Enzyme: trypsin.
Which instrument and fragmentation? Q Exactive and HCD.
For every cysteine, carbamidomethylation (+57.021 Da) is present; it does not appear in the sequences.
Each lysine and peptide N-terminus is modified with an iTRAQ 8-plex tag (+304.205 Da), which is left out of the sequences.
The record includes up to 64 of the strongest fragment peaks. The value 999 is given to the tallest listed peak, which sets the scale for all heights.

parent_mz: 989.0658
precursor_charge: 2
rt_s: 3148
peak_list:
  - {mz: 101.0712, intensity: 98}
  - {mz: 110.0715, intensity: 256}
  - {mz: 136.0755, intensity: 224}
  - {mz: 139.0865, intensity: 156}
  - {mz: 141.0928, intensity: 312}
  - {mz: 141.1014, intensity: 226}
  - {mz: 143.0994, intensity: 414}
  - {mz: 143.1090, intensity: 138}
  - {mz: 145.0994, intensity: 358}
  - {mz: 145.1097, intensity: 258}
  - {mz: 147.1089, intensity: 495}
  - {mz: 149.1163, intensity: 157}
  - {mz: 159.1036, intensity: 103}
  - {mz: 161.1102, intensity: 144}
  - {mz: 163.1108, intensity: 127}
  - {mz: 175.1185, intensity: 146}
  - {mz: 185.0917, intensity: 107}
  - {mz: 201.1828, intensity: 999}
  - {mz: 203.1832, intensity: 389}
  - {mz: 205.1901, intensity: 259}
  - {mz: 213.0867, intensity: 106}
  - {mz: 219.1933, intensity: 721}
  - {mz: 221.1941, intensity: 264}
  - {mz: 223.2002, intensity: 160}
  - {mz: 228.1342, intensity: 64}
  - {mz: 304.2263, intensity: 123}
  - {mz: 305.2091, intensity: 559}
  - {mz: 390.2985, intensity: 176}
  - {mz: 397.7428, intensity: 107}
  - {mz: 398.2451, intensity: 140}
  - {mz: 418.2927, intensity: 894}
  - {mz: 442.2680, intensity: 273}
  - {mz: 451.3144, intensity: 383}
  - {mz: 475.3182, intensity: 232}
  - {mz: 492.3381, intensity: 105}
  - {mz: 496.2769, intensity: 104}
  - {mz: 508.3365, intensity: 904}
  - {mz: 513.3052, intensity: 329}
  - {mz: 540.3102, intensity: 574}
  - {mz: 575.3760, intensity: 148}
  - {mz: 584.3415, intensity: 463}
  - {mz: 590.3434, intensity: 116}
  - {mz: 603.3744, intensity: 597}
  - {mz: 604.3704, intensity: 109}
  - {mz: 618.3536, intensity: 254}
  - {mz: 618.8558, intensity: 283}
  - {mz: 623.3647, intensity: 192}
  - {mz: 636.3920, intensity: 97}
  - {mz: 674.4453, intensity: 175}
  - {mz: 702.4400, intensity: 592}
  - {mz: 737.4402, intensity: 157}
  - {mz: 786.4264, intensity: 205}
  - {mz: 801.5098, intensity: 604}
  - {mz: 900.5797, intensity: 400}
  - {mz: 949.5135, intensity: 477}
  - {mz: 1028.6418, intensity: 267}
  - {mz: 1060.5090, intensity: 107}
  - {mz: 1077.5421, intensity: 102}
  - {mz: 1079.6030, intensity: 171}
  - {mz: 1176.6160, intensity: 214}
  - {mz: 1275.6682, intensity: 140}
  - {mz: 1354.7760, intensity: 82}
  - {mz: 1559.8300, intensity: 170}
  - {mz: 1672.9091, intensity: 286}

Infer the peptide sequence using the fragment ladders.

Taking the precursor at m/z 989.0658 with its charge of 2+, we get a neutral mass of 1976.117 Da.

The y-ion series, read from the C-terminus, with a start of 19.018 (water plus a proton):
y1 451.3144: +432.2966 = K(+304.21)
y2 508.3365: +57.0221 = G
y3 623.3647: +115.0282 = D
y4 786.4264: +163.0617 = Y
y6 1077.5421: +291.1157 = a gap that fits Q + Y (order open)
y7 1176.6160: +99.0739 = V
y8 1275.6682: +99.0522 = V
y? 1559.8300: +284.1618 = a gap that fits Q + R (order open)
Delta (MH+ - last y): 417.29 = L/I with the terminal +304.21

Reading the b ions from the N-terminus, with a proton (1.007) as the start:
b1 418.2927: +417.2854 = L/I with the terminal +304.21
b2 475.3182: +57.0255 = G
b3 603.3744: +128.0562 = Q
b4 702.4400: +99.0656 = V
b5 801.5098: +99.0698 = V
b6 900.5797: +99.0699 = V
b7 1028.6418: +128.0621 = Q
b9 1354.7760: +326.1342 = tentatively Y + Y
MH+ minus water minus the last b ion: 604.34 = an open gap

Given the precursor mass, the b ion at 1028.6418 and the y ion at 786.4264 break bonds that are 163.06 apart: Y

The spectrum is assigned to IGQVVVQYYDGK, calculated mass 1976.119 Da. The ladders do not distinguish L from I.

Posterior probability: 99%
Ion assignments:
101.0712 → immonium Q
136.0755 → immonium Y
305.2091 → cleaved tag
390.2985 → a(1)
418.2927 → b(1)
451.3144 → y(1)
475.3182 → b(2)
508.3365 → y(2)
575.3760 → a(3)
603.3744 → b(3)
623.3647 → y(3)
674.4453 → a(4)
702.4400 → b(4)
786.4264 → y(4)
801.5098 → b(5)
900.5797 → b(6)
1028.6418 → b(7)
1060.5090 → y(6)-NH3
1077.5421 → y(6)
1176.6160 → y(7)
1275.6682 → y(8)
1354.7760 → b(9)
1559.8300 → y(11)